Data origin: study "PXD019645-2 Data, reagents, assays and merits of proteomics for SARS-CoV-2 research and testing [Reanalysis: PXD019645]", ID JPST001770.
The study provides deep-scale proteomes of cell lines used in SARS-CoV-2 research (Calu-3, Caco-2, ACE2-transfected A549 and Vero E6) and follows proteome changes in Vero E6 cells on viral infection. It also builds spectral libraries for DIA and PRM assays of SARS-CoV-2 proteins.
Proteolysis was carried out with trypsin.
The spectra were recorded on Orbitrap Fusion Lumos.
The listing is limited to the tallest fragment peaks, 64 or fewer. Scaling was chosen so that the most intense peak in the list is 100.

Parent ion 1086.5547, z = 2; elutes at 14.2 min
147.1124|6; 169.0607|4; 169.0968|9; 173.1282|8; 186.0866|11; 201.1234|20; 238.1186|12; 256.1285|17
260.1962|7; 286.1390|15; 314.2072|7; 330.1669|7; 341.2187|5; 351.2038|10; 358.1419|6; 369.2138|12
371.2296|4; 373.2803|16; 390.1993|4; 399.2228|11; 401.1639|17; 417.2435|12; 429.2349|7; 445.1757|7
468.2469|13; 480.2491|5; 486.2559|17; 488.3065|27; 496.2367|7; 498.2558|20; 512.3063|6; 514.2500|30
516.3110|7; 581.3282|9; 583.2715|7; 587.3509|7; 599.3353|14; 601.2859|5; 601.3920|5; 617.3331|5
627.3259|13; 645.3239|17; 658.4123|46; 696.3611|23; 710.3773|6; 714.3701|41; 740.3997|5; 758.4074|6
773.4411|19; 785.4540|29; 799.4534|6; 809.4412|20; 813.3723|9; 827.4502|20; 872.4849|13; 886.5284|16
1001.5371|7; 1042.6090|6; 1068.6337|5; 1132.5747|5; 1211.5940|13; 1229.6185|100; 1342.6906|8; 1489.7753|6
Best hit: GQPASLEFLPMESPTAVNGVK
Probability correct: 0.99
Mods: none
Theoretical neutral mass: 2171.0933 Da
Mass error: +0.7 ppm
Intensity explained: 41%
Neutral mass: 2171.095 Da
Order not fixed by the main ion series: G1-Q2, P3-E7, P14-T15, N18-V20
Matched peaks:
147.1124|6 = y1; 169.0607|4 = b2-NH3; 169.0968|9 = unassigned; 173.1282|8 = unassigned; 186.0866|11 = b2; 201.1234|20 = unassigned; 238.1186|12 = int(PAS-H2O); 256.1285|17 = int(PAS)
260.1962|7 = unassigned; 286.1390|15 = int(SPT); 314.2072|7 = unassigned; 330.1669|7 = int(SLE); 341.2187|5 = unassigned; 351.2038|10 = unassigned; 358.1419|6 = int(PME); 369.2138|12 = int(PASL)
371.2296|4 = unassigned; 373.2803|16 = unassigned; 390.1993|4 = int(LEF); 399.2228|11 = unassigned; 401.1639|17 = unassigned; 417.2435|12 = y4; 429.2349|7 = unassigned; 445.1757|7 = int(PMES)
468.2469|13 = unassigned; 480.2491|5 = unassigned; 486.2559|17 = unassigned; 488.3065|27 = unassigned; 496.2367|7 = unassigned; 498.2558|20 = int(PASLE); 512.3063|6 = unassigned; 514.2500|30 = unassigned
516.3110|7 = y5; 581.3282|9 = unassigned; 583.2715|7 = unassigned; 587.3509|7 = y6; 599.3353|14 = unassigned; 601.2859|5 = unassigned; 601.3920|5 = unassigned; 617.3331|5 = unassigned
627.3259|13 = unassigned; 645.3239|17 = int(PASLEF); 658.4123|46 = unassigned; 696.3611|23 = unassigned; 710.3773|6 = unassigned; 714.3701|41 = unassigned; 740.3997|5 = unassigned; 758.4074|6 = unassigned
773.4411|19 = unassigned; 785.4540|29 = y8; 799.4534|6 = unassigned; 809.4412|20 = unassigned; 813.3723|9 = b8-NH3; 827.4502|20 = unassigned; 872.4849|13 = y9; 886.5284|16 = unassigned
1001.5371|7 = y10; 1042.6090|6 = unassigned; 1068.6337|5 = unassigned; 1132.5747|5 = y11; 1211.5940|13 = y12-H2O; 1229.6185|100 = y12; 1342.6906|8 = y13; 1489.7753|6 = y14